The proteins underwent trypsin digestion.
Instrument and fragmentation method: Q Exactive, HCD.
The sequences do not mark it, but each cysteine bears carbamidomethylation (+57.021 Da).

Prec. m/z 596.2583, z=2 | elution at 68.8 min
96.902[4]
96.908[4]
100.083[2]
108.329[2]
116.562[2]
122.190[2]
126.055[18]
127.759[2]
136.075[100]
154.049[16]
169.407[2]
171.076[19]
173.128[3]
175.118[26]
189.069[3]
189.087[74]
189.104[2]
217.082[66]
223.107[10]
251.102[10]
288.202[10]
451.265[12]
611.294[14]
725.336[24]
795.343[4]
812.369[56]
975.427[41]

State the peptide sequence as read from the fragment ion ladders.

The neutral mass of the precursor (m/z 596.2583, 2+) is 1190.502 Da.

y-ion ladder, read starting at the C-terminus, from H2O plus a proton (19.018):
y1 175.118: +156.100 = R
y2 288.202: +113.084 = L/I
y3 451.265: +163.063 = Y
y4 611.294: +160.029 = C(+57.02)
y5 725.336: +114.042 = N
y6 812.369: +87.033 = S
y7 975.427: +163.058 = Y
Difference between MH+ and the last y ion: 216.08 = possibly D + T, or E + S

Result: <gap 216.08>YSNCYLR, incomplete where a mass is shown. Leu and Ile weigh the same, so both are written L.

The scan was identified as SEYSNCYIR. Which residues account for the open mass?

Gap 216.08 -> SE (216.075)
The peptide's calculated mass is 1190.503 Da.

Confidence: 0.99
Ions assigned: 136.075 is immonium Y; 175.118 is y1+; 189.087 is a2+; 217.082 is b2+; 223.107 is internal-YS-CO; 251.102 is internal-YS; 288.202 is y2+; 451.265 is y3+; 611.294 is y4+; 725.336 is y5+; 795.343 is y6-NH3+; 812.369 is y6+; 975.427 is y7+